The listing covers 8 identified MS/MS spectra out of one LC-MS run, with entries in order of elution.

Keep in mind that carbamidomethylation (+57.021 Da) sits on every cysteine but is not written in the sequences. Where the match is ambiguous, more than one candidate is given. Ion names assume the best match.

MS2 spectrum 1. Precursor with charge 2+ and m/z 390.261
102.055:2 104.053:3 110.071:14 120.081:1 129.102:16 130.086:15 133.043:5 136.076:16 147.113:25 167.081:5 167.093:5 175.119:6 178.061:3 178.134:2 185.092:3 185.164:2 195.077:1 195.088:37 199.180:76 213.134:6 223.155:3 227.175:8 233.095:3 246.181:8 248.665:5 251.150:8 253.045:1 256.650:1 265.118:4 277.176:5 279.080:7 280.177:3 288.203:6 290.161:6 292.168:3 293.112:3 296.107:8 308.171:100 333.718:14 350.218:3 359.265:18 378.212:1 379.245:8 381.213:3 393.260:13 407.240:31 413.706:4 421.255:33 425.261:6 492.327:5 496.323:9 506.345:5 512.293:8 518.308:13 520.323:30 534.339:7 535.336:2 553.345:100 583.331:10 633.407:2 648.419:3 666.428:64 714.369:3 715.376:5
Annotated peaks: 147.113 [y(1) +K], 246.181 [y(2) +V], 359.265 [y(3) +L], 496.323 [y(4) +H], 248.665 [y(4)²⁺], 553.345 [y(5) +G], 277.176 [y(5)²⁺], 666.428 [y(6) +L], 333.718 [y(6)²⁺], 227.175 [b(2) +LL], 421.255 [b(4) +GH], 534.339 [b(5) +L], 633.407 [b(6) +V], 129.102 [y(1)-H2O], 130.086 [y(1)-NH3], 199.180 [a(2)], 393.260 [a(4)], 506.345 [a(5)], 167.093 [GH-CO internal], 195.088 [GH internal], 223.155 [HL-CO internal], 251.150 [HL internal], 308.171 [LGH internal], 350.218 [HLV internal], 407.240 [GHLV internal], 110.071 [imm(H)]
ID: LLGHLVK
Confidence in the match: almost certain, 99%
Modifications: none; Neutral mass: 778.507 Da; Order not fixed by the main ion series: none
Probably mixed in: CYEMASHLR, 3+, precursor 389.51. Ions: 175.119 [y(1)], 288.203 [y(2)], 425.261 [y(3)], 512.293 [y(4)], 583.331 [y(5)], 714.369 [y(6)]

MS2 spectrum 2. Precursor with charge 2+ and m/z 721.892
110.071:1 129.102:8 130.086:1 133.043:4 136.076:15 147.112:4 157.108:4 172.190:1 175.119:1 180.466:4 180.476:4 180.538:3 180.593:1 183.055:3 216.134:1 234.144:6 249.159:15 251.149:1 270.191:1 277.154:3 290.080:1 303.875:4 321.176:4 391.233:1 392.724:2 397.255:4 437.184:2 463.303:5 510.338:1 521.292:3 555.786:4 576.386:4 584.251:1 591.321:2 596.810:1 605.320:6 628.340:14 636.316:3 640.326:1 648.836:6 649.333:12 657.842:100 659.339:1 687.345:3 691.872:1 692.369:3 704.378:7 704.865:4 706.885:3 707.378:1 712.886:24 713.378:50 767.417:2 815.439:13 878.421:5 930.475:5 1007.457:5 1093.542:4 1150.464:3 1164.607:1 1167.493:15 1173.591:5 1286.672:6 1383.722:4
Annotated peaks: 147.112 [y(1) +K], 234.144 [y(2) +S], 659.339 [y(5) +YYV], 815.439 [y(6) +R], 1173.591 [y(10)], 1286.672 [y(11) +I], 270.191 [b(2) +RI], 628.340 [b(6)], 392.724 [b(7)²⁺ +R], 555.786 [b(9)²⁺ +YY], 605.320 [b(10)²⁺ +V], 648.836 [b(11)²⁺ +S], 129.102 [y(1)-H2O], 130.086 [y(1)-NH3], 216.134 [y(2)-H2O], 767.417 [b(7)-NH3], 1093.542 [b(9)-NH3], 596.810 [b(10)-NH3²⁺], 640.326 [b(11)-NH3²⁺], 712.886 [precursor-H2O²⁺], 713.378 [precursor-NH3²⁺], 136.076 [imm(Y)]
ID: RISGVDRYYVSK
Confidence in the match: almost certain, 99%
Modifications: none; Neutral mass: 1441.769 Da; Order not fixed by the main ion series: S3-D6
Probably mixed in: YICENQDSISSK, 2+, precursor 722.32. Ions: 277.154 [b(2)], 321.176 [y(3)], 437.184 [b(3)], 521.292 [y(5)], 636.316 [y(6)], 878.421 [y(8)], 1007.457 [y(9)], 1167.493 [y(10)]

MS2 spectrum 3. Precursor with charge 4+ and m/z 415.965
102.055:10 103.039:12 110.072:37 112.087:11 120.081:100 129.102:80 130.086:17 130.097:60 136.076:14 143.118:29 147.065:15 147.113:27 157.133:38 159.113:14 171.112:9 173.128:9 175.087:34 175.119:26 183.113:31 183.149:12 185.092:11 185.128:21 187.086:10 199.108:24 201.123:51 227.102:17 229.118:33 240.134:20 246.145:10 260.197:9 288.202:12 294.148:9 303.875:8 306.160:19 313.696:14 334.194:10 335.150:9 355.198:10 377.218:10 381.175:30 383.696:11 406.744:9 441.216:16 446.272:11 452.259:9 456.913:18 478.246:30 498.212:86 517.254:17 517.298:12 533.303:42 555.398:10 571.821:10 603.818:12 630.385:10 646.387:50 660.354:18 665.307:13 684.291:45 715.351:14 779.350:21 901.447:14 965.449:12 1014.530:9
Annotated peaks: 147.113 [y(1) +K], 294.148 [y(2) +M(+15.99)], 441.216 [y(3) +F], 665.307 [y(5) +SH], 779.350 [y(6) +N], 965.449 [y(8) +SV], 603.818 [y(10)²⁺ +KL], 478.246 [y(12)³⁺ +PE], 229.118 [b(2) +ID], 129.102 [y(1)-H2O], 130.086 [y(1)-NH3], 377.218 [y(3)-CH4SO], 715.351 [y(6)-CH4SO], 381.175 [y(6)-H2O²⁺], 901.447 [y(8)-CH4SO], 1014.530 [y(9)-CH4SO], 571.821 [y(10)-CH4SO²⁺], 201.123 [a(2)], 355.198 [PEK internal], 102.055 [imm(E)], 110.072 [imm(H)], 120.081 [imm(F)]
ID: IDPEKLSVNSHFM(+15.99)K
Confidence in the match: almost certain, 99%
Modifications: oxidation on M13; Neutral mass: 1659.831 Da; Order not fixed by the main ion series: I1-D2, P3-E4, K5-L6, S7-V8, S10-H11

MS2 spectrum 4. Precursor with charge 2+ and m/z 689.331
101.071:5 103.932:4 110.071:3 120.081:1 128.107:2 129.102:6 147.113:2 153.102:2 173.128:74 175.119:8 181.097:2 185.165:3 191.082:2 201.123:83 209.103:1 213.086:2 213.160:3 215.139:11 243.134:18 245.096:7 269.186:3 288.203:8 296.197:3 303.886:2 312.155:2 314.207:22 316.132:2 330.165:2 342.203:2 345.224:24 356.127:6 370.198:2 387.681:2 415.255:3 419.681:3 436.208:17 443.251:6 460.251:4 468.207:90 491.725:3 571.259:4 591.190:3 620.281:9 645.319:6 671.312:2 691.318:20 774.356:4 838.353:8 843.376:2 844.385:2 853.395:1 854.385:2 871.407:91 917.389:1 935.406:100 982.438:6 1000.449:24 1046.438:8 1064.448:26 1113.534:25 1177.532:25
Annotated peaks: 175.119 [y(1) +R], 288.203 [y(2) +L], 345.224 [y(3) +G], 460.251 [y(4) +D], 620.281 [y(5) +C], 691.318 [y(6) +A], 838.353 [y(7) +M(+15.99)], 419.681 [y(7)²⁺], 935.406 [y(8) +P], 468.207 [y(8)²⁺], 1064.448 [y(9) +E], 1177.532 [y(10) +I], 201.123 [b(2) +TV], 314.207 [b(3) +I], 443.251 [b(4) +E], 774.356 [y(7)-CH4SO], 387.681 [y(7)-CH4SO²⁺], 871.407 [y(8)-CH4SO], 917.389 [y(8)-H2O], 436.208 [y(8)-CH4SO²⁺], 1000.449 [y(9)-CH4SO], 1046.438 [y(9)-H2O], 1113.534 [y(10)-CH4SO], 296.197 [b(3)-H2O], 173.128 [a(2)], 415.255 [a(4)], 185.165 [VI-CO internal], 213.160 [VI internal], 215.139 [IE-CO internal], 243.134 [IE internal], 245.096 [PM(+15.99) internal], 316.132 [PM(+15.99)A internal], 342.203 [VIE internal], 591.190 [PM(+15.99)ACD internal]
ID: TVIEPM(+15.99)ACDGLR
Confidence in the match: almost certain, 99%
Modifications: oxidation on M6; Neutral mass: 1376.647 Da; Order not fixed by the main ion series: T1-V2

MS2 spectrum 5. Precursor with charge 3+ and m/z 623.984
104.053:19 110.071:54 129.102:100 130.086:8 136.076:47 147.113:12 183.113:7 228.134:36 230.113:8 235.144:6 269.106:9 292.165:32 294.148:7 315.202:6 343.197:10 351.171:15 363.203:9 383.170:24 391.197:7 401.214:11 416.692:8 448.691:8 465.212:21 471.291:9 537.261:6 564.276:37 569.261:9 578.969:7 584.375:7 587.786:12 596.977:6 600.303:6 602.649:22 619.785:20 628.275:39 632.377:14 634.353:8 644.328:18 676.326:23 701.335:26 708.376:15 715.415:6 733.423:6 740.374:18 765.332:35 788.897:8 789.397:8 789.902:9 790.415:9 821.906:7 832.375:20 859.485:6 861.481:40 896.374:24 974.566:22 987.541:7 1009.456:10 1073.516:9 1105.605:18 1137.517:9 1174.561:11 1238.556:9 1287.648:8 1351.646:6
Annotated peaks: 147.113 [y(1) +K], 294.148 [y(2) +M(+15.99)], 465.212 [y(4) +GN], 628.275 [y(5) +Y], 765.332 [y(6) +H], 383.170 [y(6)²⁺], 896.374 [y(7) +M], 448.691 [y(7)²⁺], 1009.456 [y(8) +I], 1137.517 [y(10) +GA], 569.261 [y(10)²⁺], 1238.556 [y(11) +T], 619.785 [y(11)²⁺], 1351.646 [y(12) +L], 676.326 [y(12)²⁺], 740.374 [y(13)²⁺ +K], 821.906 [y(14)²⁺ +Y], 600.303 [y(16)³⁺ +GV], 228.134 [b(3) +AGV], 391.197 [b(4) +Y], 632.377 [b(6) +KL], 733.423 [b(7) +T], 861.481 [b(9) +GA], 974.566 [b(10) +I], 1105.605 [b(11) +M], 788.897 [b(15)²⁺], 129.102 [y(1)-H2O], 130.086 [y(1)-NH3], 401.214 [y(4)-CH4SO], 564.276 [y(5)-CH4SO], 701.335 [y(6)-CH4SO], 351.171 [y(6)-CH4SO²⁺], 832.375 [y(7)-CH4SO], 416.692 [y(7)-CH4SO²⁺], 1073.516 [y(10)-CH4SO], 537.261 [y(10)-CH4SO²⁺], 1174.561 [y(11)-CH4SO], 587.786 [y(11)-CH4SO²⁺], 1287.648 [y(12)-CH4SO], 644.328 [y(12)-CH4SO²⁺], 708.376 [y(13)-CH4SO²⁺], 789.902 [y(14)-CH4SO²⁺], 715.415 [b(7)-H2O], 363.203 [a(4)], 602.649 [precursor-CH4SO³⁺], 230.113 [TGA internal], 269.106 [MH internal], 292.165 [YK internal], 343.197 [LTGA internal], 104.053 [imm(M)], 110.071 [imm(H)], 136.076 [imm(Y)], 789.397 [b(15)²⁺+i]
ID: AGVYKLTGAIMHYGNM(+15.99)K
Confidence in the match: almost certain, 99%
Modifications: oxidation on M16; Neutral mass: 1868.930 Da; Order not fixed by the main ion series: G2-V3, G8-A9, G14-N15

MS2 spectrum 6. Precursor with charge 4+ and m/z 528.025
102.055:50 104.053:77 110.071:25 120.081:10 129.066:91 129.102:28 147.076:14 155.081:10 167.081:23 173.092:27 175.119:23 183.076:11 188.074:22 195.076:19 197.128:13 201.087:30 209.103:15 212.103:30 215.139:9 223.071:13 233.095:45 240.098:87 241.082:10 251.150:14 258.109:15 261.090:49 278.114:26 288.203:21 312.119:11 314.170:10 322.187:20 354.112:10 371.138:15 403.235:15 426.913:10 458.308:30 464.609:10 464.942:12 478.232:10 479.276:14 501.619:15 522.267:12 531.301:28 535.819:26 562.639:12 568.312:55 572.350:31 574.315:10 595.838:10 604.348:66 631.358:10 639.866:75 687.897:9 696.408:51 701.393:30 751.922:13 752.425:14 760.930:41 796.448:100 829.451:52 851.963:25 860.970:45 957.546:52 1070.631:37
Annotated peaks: 175.119 [y(1) +R], 288.203 [y(2) +L], 458.308 [y(4) +GI], 572.350 [y(5) +N], 701.393 [y(6) +E], 829.451 [y(7) +Q], 957.546 [y(8) +K], 479.276 [y(8)²⁺], 1070.631 [y(9) +L], 535.819 [y(9)²⁺], 604.348 [y(10)²⁺ +H], 403.235 [y(10)³⁺], 639.866 [y(11)²⁺ +A], 426.913 [y(11)³⁺], 696.408 [y(12)²⁺ +I], 464.609 [y(12)³⁺], 760.930 [y(13)²⁺ +E], 796.448 [y(14)²⁺ +A], 531.301 [y(14)³⁺], 860.970 [y(15)²⁺ +E], 574.315 [y(15)³⁺], 258.109 [b(2) +EQ], 595.838 [y(10)-NH3²⁺], 631.358 [y(11)-NH3²⁺], 687.897 [y(12)-NH3²⁺], 751.922 [y(13)-H2O²⁺], 851.963 [y(15)-H2O²⁺], 240.098 [b(2)-H2O], 241.082 [b(2)-NH3], 371.138 [b(3)-H2O], 102.055 [a(1)], 173.092 [EA-CO internal], 183.076 [EA-H2O internal], 201.087 [EA internal], 209.103 [AH internal], 233.095 [ME-CO internal], 251.150 [HL internal], 261.090 [ME internal], 314.170 [AEI internal], 322.187 [IAH internal], 104.053 [imm(M)], 110.071 [imm(H)], 464.942 [y(12)³⁺+i], 752.425 [y(13)-H2O²⁺+i]
ID: EQMEAEIAHLKQENGILR
Confidence in the match: almost certain, 99%
Modifications: none; Neutral mass: 2108.071 Da; Order not fixed by the main ion series: E1-Q2, G15-I16

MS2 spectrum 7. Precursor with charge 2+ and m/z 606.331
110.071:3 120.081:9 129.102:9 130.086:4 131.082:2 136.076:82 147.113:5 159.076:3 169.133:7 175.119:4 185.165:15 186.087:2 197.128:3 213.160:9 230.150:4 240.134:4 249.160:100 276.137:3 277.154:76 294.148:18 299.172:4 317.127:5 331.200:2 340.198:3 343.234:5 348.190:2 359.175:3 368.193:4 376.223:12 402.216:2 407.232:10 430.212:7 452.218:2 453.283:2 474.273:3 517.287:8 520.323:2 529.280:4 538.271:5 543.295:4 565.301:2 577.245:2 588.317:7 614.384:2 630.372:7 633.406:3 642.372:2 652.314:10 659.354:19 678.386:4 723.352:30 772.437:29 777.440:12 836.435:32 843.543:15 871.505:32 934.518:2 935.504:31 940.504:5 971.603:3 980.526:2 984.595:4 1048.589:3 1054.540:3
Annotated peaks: 147.113 [y(1) +K], 294.148 [y(2) +M(+15.99)], 407.232 [y(3) +L], 538.271 [y(4) +M], 652.314 [y(5) +N], 723.352 [y(6) +A], 836.435 [y(7) +L], 935.504 [y(8) +V], 1048.589 [y(9) +L], 277.154 [b(2) +YL], 376.223 [b(3) +V], 129.102 [y(1)-H2O], 130.086 [y(1)-NH3], 230.150 [y(2)-CH4SO], 276.137 [y(2)-H2O], 343.234 [y(3)-CH4SO], 474.273 [y(4)-CH4SO], 588.317 [y(5)-CH4SO], 659.354 [y(6)-CH4SO], 772.437 [y(7)-CH4SO], 871.505 [y(8)-CH4SO], 984.595 [y(9)-CH4SO], 249.160 [a(2)], 185.165 [LV-CO internal], 186.087 [AN internal], 213.160 [LV internal], 299.172 [LAN internal], 317.127 [ANM internal], 359.175 [NML internal], 430.212 [LANM internal], 136.076 [imm(Y)]
ID: YLVLANMLM(+15.99)K
Confidence in the match: almost certain, 99%
Modifications: oxidation on M9; Neutral mass: 1210.647 Da; Order not fixed by the main ion series: none

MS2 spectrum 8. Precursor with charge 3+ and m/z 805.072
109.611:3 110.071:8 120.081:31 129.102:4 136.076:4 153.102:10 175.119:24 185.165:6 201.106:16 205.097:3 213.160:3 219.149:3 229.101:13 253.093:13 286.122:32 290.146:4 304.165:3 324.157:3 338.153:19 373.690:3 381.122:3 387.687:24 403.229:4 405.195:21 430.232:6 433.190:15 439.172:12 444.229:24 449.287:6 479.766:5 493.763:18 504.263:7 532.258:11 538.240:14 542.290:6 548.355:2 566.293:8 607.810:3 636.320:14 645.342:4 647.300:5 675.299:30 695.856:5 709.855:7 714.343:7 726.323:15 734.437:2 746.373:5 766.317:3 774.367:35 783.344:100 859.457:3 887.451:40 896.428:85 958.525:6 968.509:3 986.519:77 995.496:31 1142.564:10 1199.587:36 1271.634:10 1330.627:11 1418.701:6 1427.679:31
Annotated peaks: 175.119 [y(1) +R], 290.146 [y(2) +D], 403.229 [y(3) +L], 566.293 [y(4) +Y], 726.323 [y(5) +C], 783.344 [y(6) +G], 896.428 [y(7) +I], 995.496 [y(8) +V], 1142.564 [y(9) +F], 1199.587 [y(10) +G], 1330.627 [y(11) +M], 1427.679 [y(12) +P], 714.343 [y(12)²⁺], 253.093 [b(2) +DH], 439.172 [b(3) +W], 538.240 [b(4) +V], 675.299 [b(5) +H], 338.153 [b(5)²⁺], 774.367 [b(6) +V], 387.687 [b(6)²⁺], 887.451 [b(7) +L], 444.229 [b(7)²⁺], 986.519 [b(8) +V], 493.763 [b(8)²⁺], 542.290 [b(9)²⁺ +P], 607.810 [b(10)²⁺ +M], 1271.634 [b(11) +G], 636.320 [b(11)²⁺], 1418.701 [b(12) +F], 709.855 [b(12)²⁺], 766.317 [y(6)-NH3], 968.509 [b(8)-H2O], 647.300 [a(5)], 746.373 [a(6)], 859.457 [a(7)], 958.525 [a(8)], 185.165 [VL-CO internal], 201.106 [PM-CO internal], 205.097 [GF internal], 213.160 [VL internal], 229.101 [PM internal], 286.122 [PMG internal], 304.165 [GFV internal], 381.122 [GCY internal], 433.190 [PMGF internal], 449.287 [VHVL internal], 532.258 [PMGFV internal], 645.342 [PMGFVI internal], 110.071 [imm(H)], 120.081 [imm(F)], 136.076 [imm(Y)]
ID: DHWVHVLVPMGFVIGCYLDR
Confidence in the match: almost certain, 99%
Modifications: only the fixed ones; Neutral mass: 2412.194 Da; Order not fixed by the main ion series: D1-H2

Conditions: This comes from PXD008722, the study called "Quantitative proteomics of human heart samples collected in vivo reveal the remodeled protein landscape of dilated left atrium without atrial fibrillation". This one is from Homo sapiens. Sample details: material: right atrium biopsy; clinical group: mitral valve regurgitation; fraction: 6. The enzyme used for digestion was trypsin. The mass spectrometer used was Q Exactive, with HCD as the fragmentation method.